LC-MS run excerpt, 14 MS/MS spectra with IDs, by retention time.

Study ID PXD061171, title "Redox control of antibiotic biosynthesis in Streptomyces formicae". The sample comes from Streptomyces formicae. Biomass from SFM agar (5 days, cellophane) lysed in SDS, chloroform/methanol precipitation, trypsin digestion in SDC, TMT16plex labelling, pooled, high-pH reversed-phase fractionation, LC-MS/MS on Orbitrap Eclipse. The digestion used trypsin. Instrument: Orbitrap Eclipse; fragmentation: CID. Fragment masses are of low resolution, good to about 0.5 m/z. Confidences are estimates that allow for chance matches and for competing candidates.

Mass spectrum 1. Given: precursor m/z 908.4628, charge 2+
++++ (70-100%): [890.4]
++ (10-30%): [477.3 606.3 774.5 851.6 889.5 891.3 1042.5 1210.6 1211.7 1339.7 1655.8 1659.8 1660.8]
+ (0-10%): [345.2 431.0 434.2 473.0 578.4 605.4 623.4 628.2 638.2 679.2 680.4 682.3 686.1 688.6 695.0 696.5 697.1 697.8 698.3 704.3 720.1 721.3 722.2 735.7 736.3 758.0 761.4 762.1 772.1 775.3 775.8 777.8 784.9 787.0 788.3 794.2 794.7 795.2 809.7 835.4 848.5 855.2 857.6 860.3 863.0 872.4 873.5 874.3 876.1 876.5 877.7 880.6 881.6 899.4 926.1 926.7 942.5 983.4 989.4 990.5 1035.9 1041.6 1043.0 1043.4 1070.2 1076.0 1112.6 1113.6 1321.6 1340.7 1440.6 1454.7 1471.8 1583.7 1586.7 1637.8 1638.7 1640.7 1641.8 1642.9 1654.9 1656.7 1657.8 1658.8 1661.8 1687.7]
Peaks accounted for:
y8 704.3
y10 874.3
y12 1042.5
y14 1210.6
y15 1339.7
y16 1454.7
b2 477.3
b3 606.3
b5 774.5
b7 942.5
b8 1041.6
b9 1112.6
b16 1641.8
y15-18 1321.6
a3 578.4
p-18^2+ 899.4
y14 isotope 1211.7
y15 isotope 1340.7
b16 isotope 1642.9
Possible identities:
1. [TMTpro]-GDEPAPAVAGGSAGAER: confident
Calculated monoisotopic mass: 1814.9083 Da
Precursor mass error: +1.5 ppm
Observed mass: 1814.911 Da

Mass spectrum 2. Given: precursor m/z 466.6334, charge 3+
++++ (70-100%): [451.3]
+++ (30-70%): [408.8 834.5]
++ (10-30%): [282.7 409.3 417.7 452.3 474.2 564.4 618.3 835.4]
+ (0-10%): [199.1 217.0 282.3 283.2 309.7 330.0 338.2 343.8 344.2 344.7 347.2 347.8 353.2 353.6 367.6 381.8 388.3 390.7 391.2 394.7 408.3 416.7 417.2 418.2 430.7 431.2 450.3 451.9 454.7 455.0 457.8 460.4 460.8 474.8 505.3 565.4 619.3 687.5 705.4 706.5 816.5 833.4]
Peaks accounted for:
y1 451.3
y2 564.4
y2^2+ 282.7
y4^2+ 390.7
b3 618.3
b4 705.4
b4^2+ 353.2
b5 834.5
b5^2+ 417.7
b6^2+ 474.2
b4-18 687.5
b4-18^2+ 344.2
b5-18^2+ 408.8
y2 isotope 565.4
b3 isotope 619.3
b4 isotope 706.5
b5 isotope 835.4
Possible identities:
1. [TMTpro]-TVLSEIK[TMTpro]: confident
Calculated monoisotopic mass: 1396.8787 Da
Precursor mass error: -0.2 ppm
Observed mass: 1396.878 Da

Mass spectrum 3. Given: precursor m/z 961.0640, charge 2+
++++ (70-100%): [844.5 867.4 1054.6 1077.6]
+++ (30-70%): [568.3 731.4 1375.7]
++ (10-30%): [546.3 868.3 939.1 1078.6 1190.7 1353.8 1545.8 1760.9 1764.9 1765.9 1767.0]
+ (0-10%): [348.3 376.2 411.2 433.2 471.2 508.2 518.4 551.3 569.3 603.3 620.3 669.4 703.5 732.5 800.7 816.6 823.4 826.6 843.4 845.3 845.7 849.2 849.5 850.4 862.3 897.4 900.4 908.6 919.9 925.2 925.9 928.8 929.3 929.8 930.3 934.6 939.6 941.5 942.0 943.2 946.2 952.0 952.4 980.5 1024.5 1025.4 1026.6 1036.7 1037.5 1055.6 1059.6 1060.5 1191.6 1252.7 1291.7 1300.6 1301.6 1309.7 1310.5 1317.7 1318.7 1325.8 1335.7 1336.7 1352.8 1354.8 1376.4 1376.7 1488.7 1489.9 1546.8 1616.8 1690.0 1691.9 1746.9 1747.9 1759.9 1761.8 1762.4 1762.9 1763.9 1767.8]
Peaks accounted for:
y4 471.2
y5 568.3
y6 669.4
y8 867.4
y10 1077.6
y11 1190.7
y12 1318.7
y13 1375.7
y14 1488.7
y15 1545.8
b1 376.2
b2 433.2
b3 546.3
b4 603.3
b5 731.4
b6 844.5
b7 941.5
b8 1054.6
b10 1252.7
b11 1353.8
b15 1746.9
y5-17 551.3
y8-17 850.4
b11-18 1335.7
a1 348.3
a3 518.4
a6 816.6
a8 1026.6
a11 1325.8
p-18^2+ 952.0
y5 isotope 569.3
b5 isotope 732.5
y8 isotope 868.3
b8 isotope 1055.6
y10 isotope 1078.6
y11 isotope 1191.6
b11 isotope 1354.8
y14 isotope 1489.9
y15 isotope 1546.8
b15 isotope 1747.9
Possible identities:
1. [TMTpro]-AGIGQLPIPTTPPAQR: confident
Calculated monoisotopic mass: 1920.1117 Da
Precursor mass error: +0.9 ppm
Observed mass: 1920.113 Da

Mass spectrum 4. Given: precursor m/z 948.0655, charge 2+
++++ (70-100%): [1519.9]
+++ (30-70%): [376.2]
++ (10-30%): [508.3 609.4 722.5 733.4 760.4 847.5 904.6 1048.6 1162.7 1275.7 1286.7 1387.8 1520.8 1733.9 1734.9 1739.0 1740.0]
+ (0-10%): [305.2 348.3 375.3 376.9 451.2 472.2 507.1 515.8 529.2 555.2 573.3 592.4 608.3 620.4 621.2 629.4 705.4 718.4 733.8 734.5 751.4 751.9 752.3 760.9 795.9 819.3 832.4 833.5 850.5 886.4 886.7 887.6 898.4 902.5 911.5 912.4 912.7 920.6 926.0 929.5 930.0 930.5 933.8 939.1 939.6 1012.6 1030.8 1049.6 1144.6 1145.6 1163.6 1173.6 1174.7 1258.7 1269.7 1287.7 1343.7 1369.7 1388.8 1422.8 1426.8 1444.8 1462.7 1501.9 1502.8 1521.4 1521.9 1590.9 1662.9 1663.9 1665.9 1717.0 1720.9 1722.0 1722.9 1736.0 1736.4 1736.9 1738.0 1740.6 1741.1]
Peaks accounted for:
y1 451.2
y2 508.3
y3 609.4
y4 722.5
y5 850.5
y7 1048.6
y8 1162.7
y9 1275.7
y11 1519.9
y11^2+ 760.4
b1 376.2
b3 620.4
b4 733.4
b5 847.5
b8 1173.6
b9 1286.7
b10 1387.8
b11 1444.8
y5-17 833.5
y6-18 929.5
y8-18 1144.6
y11-18 1501.9
y11-18^2+ 751.4
a1 348.3
a6 920.6
p-18^2+ 939.1
b3 isotope 621.2
y7 isotope 1049.6
y8 isotope 1163.6
b8 isotope 1174.7
b9 isotope 1287.7
b10 isotope 1388.8
y11 isotope 1520.8
Possible identities:
1. [TMTpro]-APFLNTPQLTGK[TMTpro]: confident
Calculated monoisotopic mass: 1894.1173 Da
Precursor mass error: -0.5 ppm
Observed mass: 1894.116 Da

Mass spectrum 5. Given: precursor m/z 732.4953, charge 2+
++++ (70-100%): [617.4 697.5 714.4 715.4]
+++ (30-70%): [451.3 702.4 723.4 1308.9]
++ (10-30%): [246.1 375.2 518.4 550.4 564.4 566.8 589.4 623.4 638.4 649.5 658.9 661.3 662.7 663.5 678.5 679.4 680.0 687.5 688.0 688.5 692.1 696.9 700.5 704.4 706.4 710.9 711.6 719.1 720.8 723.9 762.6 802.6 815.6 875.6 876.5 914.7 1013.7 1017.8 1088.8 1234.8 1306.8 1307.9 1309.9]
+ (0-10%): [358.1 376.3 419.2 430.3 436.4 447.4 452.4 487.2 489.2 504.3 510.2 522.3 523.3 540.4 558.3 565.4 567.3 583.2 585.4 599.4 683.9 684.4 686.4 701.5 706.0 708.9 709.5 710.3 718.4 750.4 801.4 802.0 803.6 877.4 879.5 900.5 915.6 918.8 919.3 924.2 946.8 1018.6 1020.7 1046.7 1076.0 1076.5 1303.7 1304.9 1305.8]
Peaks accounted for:
y1 451.3
y2 550.4
y3 649.5
y4 762.6
y5 875.6
y6 946.8
y7 1017.8
y8 1088.8
b1 376.3
b2 447.4
b3 518.4
b4 589.4
b5 702.4
b6 815.6
b7 914.7
b8 1013.7
b5-18 684.4
p-18^2+ 723.4
y1 isotope 452.4
b7 isotope 915.6
Possible identities:
1. [TMTpro]-AAAAILVVK[TMTpro]: confident
Calculated monoisotopic mass: 1462.9732 Da
Precursor mass error: +1.9 ppm
Observed mass: 1462.976 Da

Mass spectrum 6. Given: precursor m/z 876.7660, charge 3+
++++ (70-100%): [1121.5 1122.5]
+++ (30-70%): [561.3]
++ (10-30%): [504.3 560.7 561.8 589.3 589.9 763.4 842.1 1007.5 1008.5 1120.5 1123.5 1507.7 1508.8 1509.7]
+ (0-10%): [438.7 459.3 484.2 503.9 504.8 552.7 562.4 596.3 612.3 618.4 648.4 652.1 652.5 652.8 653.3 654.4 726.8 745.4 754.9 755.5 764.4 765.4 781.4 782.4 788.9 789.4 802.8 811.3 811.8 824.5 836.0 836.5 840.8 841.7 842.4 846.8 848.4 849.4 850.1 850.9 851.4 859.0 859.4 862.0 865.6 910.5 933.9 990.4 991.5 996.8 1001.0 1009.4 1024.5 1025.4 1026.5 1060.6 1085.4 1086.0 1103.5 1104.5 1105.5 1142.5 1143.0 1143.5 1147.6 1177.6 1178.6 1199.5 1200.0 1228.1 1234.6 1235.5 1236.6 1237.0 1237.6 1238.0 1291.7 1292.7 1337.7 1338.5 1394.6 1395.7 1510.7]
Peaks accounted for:
y4 459.3
y5 596.3
y6 653.3
y7 781.4
y8 910.5
y10 1024.5
y11 1121.5
y11^2+ 561.3
y12 1234.6
y13 1291.7
y15 1508.8
b3 648.4
b4 763.4
b6 1007.5
b7 1120.5
b8 1177.6
b8^2+ 589.3
b9 1337.7
b10 1394.6
b11 1507.7
b19^2+ 1142.5
y6 isotope 654.4
b4 isotope 764.4
y7 isotope 782.4
b6 isotope 1008.5
y10 isotope 1025.4
y11 isotope 1122.5
b8 isotope 1178.6
y13 isotope 1292.7
b10 isotope 1395.7
y15 isotope 1509.7
Possible identities:
1. [TMTpro]-DIDDLMLGC[Carbamidomethyl]GLPGGEQGHNLGR: confident
Calculated monoisotopic mass: 2627.2757 Da
Precursor mass error: +0.2 ppm
Observed mass: 2627.276 Da

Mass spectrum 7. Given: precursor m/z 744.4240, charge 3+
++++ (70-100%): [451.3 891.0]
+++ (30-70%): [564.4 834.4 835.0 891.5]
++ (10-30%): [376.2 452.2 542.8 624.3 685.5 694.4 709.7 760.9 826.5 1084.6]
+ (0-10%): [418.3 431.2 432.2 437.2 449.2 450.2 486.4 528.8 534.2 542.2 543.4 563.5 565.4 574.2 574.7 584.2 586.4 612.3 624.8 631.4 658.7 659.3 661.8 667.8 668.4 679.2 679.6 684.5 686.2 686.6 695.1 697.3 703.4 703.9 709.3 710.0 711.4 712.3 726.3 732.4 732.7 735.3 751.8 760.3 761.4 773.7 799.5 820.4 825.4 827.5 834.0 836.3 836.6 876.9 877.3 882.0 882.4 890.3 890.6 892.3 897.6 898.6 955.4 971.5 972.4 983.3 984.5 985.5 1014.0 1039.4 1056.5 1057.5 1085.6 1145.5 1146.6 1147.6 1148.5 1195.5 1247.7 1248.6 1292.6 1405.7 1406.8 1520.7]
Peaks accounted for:
y1 451.3
y2 564.4
y3 711.4
y4 826.5
y5 897.6
y6 984.5
y7 1147.6
b1 376.2
b3 586.4
b4 685.5
b8 971.5
b8^2+ 486.4
b9 1084.6
b9^2+ 542.8
b10 1247.7
b10^2+ 624.3
b11^2+ 667.8
b12 1405.7
b12^2+ 703.4
b13^2+ 760.9
b14^2+ 834.4
b15^2+ 891.0
b14-18^2+ 825.4
b15-18^2+ 882.0
y3-17 or b12-18^2+ 694.4
y1 isotope 452.2
y2 isotope 565.4
y3 isotope 712.3
y4 isotope 827.5
y5 isotope 898.6
b8 isotope 972.4
y6 isotope 985.5
b9 isotope 1085.6
y7 isotope 1148.5
b10 isotope 1248.6
b12 isotope 1406.8
Possible identities:
1. [TMTpro]-APLVGGDGIYSADFIK[TMTpro]: confident
Calculated monoisotopic mass: 2230.2495 Da
Precursor mass error: +0.3 ppm
Observed mass: 2230.250 Da

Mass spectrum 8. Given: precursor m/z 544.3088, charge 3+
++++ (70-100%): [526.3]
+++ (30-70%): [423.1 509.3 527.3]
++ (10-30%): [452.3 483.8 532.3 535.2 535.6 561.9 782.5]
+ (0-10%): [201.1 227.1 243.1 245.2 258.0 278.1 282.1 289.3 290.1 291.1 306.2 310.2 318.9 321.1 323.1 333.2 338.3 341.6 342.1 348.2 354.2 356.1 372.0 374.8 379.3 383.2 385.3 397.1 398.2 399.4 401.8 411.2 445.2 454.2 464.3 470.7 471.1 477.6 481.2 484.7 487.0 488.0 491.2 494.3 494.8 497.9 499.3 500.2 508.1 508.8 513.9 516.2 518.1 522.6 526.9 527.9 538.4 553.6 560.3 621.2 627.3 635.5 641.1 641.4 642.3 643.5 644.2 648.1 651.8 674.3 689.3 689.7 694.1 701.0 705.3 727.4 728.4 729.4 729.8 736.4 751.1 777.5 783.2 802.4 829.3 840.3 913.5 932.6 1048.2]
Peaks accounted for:
y2 338.3
y4 494.3
y5 641.4
y6 728.4
y7 829.3
b4 689.3
b5 802.4
b6^2+ 452.3
b7-18^2+ 487.0
p-18^3+ 538.4
y6 isotope 729.4
Possible identities:
1. [TMTpro]-IGVDLTSFGVYR: probable
Calculated monoisotopic mass: 1629.9051 Da
Precursor mass error: -0.3 ppm
Observed mass: 1629.905 Da

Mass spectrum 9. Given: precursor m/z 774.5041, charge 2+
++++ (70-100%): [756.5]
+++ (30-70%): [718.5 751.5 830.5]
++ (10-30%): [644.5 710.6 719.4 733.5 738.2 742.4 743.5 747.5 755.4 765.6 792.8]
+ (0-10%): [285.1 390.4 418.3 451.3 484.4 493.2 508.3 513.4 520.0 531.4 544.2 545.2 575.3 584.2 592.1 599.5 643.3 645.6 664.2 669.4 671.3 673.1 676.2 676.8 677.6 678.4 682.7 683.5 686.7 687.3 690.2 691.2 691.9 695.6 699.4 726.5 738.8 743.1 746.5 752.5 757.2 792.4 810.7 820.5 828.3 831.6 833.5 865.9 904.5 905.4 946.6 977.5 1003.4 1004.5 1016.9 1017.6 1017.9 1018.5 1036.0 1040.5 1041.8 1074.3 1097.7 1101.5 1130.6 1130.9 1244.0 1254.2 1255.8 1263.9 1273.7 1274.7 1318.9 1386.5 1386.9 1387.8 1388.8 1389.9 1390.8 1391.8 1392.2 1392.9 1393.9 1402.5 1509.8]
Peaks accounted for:
y1 451.3
y2 508.3
y4 718.5
y5 833.5
y6 904.5
y7 1017.6
y8 1130.6
b1 418.3
b2 531.4
b3 644.5
b5 830.5
b7 1040.5
b8 1097.7
p-18^2+ 765.6
b3 isotope 645.6
y4 isotope 719.4
b5 isotope 831.6
y6 isotope 905.4
Possible identities:
1. [TMTpro]-LLIADPLGK[TMTpro]: confident
Calculated monoisotopic mass: 1546.9944 Da
Precursor mass error: -0.5 ppm
Observed mass: 1546.994 Da

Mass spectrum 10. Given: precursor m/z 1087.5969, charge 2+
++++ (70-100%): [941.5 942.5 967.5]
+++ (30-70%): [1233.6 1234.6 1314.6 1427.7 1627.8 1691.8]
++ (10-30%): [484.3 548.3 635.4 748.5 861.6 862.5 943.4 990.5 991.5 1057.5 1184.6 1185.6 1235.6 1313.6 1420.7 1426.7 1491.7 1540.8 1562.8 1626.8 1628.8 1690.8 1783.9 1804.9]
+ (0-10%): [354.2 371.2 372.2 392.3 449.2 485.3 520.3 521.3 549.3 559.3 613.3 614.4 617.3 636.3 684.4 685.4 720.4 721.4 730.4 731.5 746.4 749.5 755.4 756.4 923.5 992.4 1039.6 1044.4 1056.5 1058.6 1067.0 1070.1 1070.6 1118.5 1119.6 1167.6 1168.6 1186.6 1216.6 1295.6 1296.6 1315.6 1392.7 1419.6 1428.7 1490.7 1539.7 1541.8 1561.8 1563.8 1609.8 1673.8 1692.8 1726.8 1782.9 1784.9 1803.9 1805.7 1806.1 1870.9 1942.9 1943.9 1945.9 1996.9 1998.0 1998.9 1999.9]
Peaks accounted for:
y3 371.2
y4 484.3
y5 613.3
y6 684.4
y7 755.4
y8 941.5
y9 1056.5
y10 1184.6
y11 1313.6
y12 1426.7
y13 1539.7
y14 1626.8
y16 1782.9
b1 392.3
b2 449.2
b3 548.3
b4 635.4
b5 748.5
b6 861.6
b7 990.5
b8 1118.5
b9 1233.6
b10 1419.6
b11 1490.7
b12 1561.8
b13 1690.8
b14 1803.9
y3-17 354.2
y8-18 923.5
y9-17 1039.6
y10-17 1167.6
y11-18 1295.6
y11-17 1296.6
y14-17 1609.8
b4-18 617.3
b5-18 730.4
b9-17 1216.6
b13-17 1673.8
a5 720.4
y4 isotope 485.3
b3 isotope 549.3
b4 isotope 636.3
y6 isotope 685.4
b5 isotope 749.5
y7 isotope 756.4
b6 isotope 862.5
y8 isotope 942.5
b7 isotope 991.5
y10-17 isotope 1168.6
Possible identities:
1. [TMTpro]-SGVSLLEQDWAAELPVR: confident
Calculated monoisotopic mass: 2173.1704 Da
Precursor mass error: +4.1 ppm
Observed mass: 2173.179 Da

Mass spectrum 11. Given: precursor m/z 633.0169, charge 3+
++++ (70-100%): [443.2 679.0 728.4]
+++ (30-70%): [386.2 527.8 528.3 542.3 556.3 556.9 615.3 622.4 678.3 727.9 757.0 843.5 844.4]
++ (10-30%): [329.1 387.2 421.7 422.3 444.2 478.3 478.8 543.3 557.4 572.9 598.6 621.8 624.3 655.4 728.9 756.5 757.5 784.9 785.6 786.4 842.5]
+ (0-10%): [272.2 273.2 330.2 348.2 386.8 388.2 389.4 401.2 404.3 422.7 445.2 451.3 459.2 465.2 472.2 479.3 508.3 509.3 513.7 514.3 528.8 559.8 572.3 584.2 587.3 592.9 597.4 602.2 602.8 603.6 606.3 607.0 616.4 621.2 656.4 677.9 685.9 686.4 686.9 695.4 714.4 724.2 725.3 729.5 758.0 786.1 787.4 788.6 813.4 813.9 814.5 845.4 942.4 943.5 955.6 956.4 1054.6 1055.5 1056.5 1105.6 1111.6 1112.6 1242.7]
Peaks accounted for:
y2 272.2
y3 329.1
y4 386.2
y5 443.2
y6 542.3
y7 655.4
y9 843.5
y9^2+ 422.3
y10 942.4
y11^2+ 528.3
b1 404.3
b3 624.3
b4 695.4
b5 842.5
b6 955.6
b6^2+ 478.3
b7 1054.6
b8 1111.6
b8^2+ 556.3
b9 1242.7
b9^2+ 621.8
b10^2+ 678.3
b11^2+ 728.4
b12^2+ 756.5
b13^2+ 784.9
b14^2+ 813.9
y5 isotope 444.2
y6 isotope 543.3
y7 isotope 656.4
y10 isotope 943.5
b6 isotope 956.4
b8 isotope 1112.6
Possible identities:
1. [TMTpro]-VYGAM[Oxidation]LVGMLVGGGPR: confident
Calculated monoisotopic mass: 1896.0286 Da
Precursor mass error: +0.1 ppm
Observed mass: 1896.029 Da

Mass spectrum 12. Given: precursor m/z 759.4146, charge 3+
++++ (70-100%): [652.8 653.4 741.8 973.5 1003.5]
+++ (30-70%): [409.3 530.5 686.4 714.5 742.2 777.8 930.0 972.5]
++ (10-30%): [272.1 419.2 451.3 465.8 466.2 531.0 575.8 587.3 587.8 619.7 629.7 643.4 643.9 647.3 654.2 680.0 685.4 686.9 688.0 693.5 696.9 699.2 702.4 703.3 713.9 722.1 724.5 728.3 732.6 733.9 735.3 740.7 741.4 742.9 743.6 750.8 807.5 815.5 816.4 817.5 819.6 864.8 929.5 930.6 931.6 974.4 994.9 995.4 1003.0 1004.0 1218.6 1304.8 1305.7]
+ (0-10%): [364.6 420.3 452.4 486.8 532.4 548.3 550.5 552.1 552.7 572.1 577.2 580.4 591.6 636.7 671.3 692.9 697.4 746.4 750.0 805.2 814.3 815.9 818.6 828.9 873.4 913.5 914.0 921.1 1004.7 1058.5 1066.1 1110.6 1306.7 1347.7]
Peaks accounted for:
y2 272.1
y3 419.2
y4 532.4
y5 647.3
y8 972.5
y8^2+ 486.8
y9^2+ 552.7
b6 817.5
b6^2+ 409.3
b8^2+ 530.5
b9^2+ 587.3
b10 1304.8
b10^2+ 652.8
b13^2+ 815.5
b15^2+ 930.0
b16^2+ 1003.5
y6 or b5 746.4
b6 isotope 818.6
b10 isotope 1305.7
Possible identities:
1. [TMTpro]-GVLTAALENMPEVDLFPR: probable
Calculated monoisotopic mass: 2275.2207 Da
Precursor mass error: +0.6 ppm
Observed mass: 2275.222 Da

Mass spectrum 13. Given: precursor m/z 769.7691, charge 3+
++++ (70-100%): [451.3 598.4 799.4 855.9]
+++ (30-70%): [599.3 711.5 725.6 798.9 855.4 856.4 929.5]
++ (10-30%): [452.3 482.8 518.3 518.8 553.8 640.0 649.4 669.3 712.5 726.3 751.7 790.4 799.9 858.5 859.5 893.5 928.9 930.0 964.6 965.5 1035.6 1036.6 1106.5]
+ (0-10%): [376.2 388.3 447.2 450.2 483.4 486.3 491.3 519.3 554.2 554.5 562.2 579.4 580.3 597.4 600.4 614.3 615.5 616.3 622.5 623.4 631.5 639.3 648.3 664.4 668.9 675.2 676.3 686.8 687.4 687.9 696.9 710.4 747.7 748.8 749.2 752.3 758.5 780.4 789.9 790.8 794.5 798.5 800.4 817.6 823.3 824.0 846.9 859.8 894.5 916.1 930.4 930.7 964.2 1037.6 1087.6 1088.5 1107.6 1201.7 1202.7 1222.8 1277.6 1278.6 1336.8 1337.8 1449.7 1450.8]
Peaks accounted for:
y1 451.3
y2 598.4
y3 711.5
y4 858.5
y7 1201.7
b4 780.4
b5 893.5
b6 964.6
b6^2+ 482.8
b7 1035.6
b7^2+ 518.3
b8 1106.5
b8^2+ 553.8
b10 1336.8
b10^2+ 669.3
b11 1449.7
b11^2+ 725.6
b12^2+ 799.4
b13^2+ 855.9
b3-18 649.4
b12-18^2+ or b12-17^2+ 790.4
b14^2+ or y14^2+ 928.9
y2 isotope 599.3
y3 isotope 712.5
b5 isotope 894.5
b8 isotope 1107.6
y7 isotope 1202.7
Possible identities:
1. [TMTpro]-FNTLLAAADDLM[Oxidation]LFK[TMTpro]: confident
Calculated monoisotopic mass: 2306.2841 Da
Precursor mass error: +0.6 ppm
Observed mass: 2306.285 Da

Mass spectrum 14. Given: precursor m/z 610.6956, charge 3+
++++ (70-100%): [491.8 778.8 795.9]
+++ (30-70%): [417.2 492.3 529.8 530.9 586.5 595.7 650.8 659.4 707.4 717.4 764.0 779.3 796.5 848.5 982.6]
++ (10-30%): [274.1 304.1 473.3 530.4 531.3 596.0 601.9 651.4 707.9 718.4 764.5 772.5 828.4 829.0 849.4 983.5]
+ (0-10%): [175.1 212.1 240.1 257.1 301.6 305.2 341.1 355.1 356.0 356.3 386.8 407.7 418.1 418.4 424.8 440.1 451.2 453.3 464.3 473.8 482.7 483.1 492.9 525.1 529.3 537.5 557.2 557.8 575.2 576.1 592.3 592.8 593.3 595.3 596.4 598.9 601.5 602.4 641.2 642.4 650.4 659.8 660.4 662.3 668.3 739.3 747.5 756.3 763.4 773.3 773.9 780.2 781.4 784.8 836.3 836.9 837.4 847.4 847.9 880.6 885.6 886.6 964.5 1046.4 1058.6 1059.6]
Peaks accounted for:
y1 175.1
y2 304.1
y3 417.2
y4 530.4
y5 659.4
y6 772.5
y6^2+ 386.8
y7 885.6
y8 982.6
y8^2+ 491.8
y11^2+ 650.4
b3 602.4
b4 717.4
b5 848.5
b6^2+ 473.3
b7 1058.6
b7^2+ 529.8
b8^2+ 586.5
b10^2+ 707.9
b11^2+ 764.0
b12^2+ 828.4
y3 isotope 418.1
b4 isotope 718.4
y6 isotope 773.3
b5 isotope 849.4
y7 isotope 886.6
y8 isotope 983.5
b7 isotope 1059.6
Possible identities:
1. [TMTpro]-LIADMPILELIER: confident
Calculated monoisotopic mass: 1829.0657 Da
Precursor mass error: -0.4 ppm
Observed mass: 1829.065 Da